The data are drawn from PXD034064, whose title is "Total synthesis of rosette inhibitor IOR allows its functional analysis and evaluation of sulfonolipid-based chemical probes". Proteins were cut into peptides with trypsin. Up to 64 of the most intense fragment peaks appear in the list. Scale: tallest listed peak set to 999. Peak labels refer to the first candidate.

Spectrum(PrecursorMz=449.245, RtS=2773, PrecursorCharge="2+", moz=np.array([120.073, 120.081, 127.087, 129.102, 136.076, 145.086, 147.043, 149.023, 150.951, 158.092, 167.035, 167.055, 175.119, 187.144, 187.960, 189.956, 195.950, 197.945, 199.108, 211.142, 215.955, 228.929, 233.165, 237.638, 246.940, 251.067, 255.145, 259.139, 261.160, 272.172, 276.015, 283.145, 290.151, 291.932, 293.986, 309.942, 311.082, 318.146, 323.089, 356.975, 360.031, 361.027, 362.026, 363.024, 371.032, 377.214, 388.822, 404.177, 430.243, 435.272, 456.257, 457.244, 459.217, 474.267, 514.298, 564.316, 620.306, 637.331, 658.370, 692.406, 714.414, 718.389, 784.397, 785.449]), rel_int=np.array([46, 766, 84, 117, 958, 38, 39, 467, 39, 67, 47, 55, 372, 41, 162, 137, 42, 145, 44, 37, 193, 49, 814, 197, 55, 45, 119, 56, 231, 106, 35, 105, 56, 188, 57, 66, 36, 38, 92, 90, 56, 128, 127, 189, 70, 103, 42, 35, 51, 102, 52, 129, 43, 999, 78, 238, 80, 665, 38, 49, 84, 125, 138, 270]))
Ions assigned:
175.12  y1 +R
377.21  y3 +TT
474.27  y4 +P
237.64  y4²⁺
637.33  y5 +Y
784.40  y6 +F
261.16  b2 +LF
158.09  y1-NH3
259.14  y2-NH3
456.26  y4-H2O
457.24  y4-NH3
620.31  y5-NH3
233.17  a2
199.11  internal PT
120.08  immonium F
136.08  immonium Y
Possible identities:
  LFYPTTR (confidence 95%)
Calculated mass: 896.4756 Da | Cleavages seen: 5 of 6 | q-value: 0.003 | Organism: Salpingoeca rosetta | Precursor neutral mass: 896.475 Da | Order not fixed by the main ion series: none